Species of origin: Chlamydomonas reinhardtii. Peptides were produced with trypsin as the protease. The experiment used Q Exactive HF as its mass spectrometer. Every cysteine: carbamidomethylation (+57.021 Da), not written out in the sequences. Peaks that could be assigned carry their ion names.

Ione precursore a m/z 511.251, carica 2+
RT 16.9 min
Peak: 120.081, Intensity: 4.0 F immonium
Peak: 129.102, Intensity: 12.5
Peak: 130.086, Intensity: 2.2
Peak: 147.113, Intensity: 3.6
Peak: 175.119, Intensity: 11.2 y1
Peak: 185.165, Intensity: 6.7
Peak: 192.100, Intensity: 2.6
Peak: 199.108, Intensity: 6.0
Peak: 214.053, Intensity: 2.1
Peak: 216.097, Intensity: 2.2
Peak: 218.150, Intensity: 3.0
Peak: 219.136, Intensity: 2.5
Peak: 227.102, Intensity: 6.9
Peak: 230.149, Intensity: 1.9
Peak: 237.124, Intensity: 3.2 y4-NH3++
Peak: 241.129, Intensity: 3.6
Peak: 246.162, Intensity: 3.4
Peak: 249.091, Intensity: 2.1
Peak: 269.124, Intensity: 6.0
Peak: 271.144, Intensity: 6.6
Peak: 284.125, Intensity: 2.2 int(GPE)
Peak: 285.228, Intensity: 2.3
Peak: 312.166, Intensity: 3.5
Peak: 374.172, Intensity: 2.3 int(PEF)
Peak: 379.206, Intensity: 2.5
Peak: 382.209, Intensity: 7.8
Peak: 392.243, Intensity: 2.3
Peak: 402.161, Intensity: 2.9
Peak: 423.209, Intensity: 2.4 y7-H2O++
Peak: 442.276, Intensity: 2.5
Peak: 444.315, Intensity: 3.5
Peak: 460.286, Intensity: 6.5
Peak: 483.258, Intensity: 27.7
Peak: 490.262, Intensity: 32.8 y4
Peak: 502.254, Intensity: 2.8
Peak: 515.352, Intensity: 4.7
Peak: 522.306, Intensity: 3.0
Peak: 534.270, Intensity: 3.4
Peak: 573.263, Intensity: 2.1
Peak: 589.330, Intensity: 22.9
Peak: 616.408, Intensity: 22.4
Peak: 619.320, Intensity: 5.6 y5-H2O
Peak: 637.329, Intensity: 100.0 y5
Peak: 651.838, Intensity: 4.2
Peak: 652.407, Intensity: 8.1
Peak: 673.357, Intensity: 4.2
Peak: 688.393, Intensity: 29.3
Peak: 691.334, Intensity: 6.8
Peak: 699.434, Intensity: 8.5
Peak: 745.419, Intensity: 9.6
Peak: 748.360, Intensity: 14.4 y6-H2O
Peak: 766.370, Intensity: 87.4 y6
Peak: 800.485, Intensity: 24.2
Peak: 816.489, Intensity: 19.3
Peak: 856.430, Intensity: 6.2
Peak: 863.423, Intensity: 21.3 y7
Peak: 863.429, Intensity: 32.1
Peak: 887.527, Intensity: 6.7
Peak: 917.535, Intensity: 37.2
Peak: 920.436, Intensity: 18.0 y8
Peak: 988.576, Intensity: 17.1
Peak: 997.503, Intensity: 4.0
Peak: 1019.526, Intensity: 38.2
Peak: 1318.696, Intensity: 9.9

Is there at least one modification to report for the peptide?
No.

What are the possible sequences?
TGPEFSVER
Est. probability: 0.99
Probable co-eluting peptide: LVDTNATKVESVVR, 3+, precursor 510.96. Ions: y4 460.286, y5 589.330, y6 688.393, y7 816.489, y8 917.535, y9 988.576, y12 1318.696